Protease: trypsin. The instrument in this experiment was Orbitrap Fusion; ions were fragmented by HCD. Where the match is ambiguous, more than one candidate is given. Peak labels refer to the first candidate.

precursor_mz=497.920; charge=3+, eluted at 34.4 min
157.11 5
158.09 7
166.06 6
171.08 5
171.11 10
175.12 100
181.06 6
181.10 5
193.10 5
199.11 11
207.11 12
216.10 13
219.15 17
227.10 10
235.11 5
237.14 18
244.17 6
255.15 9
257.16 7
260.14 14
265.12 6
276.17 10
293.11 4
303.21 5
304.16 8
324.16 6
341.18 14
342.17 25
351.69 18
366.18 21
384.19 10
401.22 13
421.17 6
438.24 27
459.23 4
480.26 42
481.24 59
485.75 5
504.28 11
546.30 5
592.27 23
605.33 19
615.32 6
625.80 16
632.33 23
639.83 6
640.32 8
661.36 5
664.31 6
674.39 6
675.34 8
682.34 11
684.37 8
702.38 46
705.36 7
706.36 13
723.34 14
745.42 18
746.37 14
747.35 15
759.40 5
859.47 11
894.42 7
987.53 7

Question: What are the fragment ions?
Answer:
175.12: y1
276.17: y2
504.28: y4
605.33: y5
702.38: y6
351.69: y6^2
237.14: b2
366.18: b3
592.27: b5
157.11: y1-H2O
158.09: y1-NH3
684.37: y6-H2O
324.16: int(PEP)

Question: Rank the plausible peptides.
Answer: VHEPEPTPTVETR
Probability correct: 99%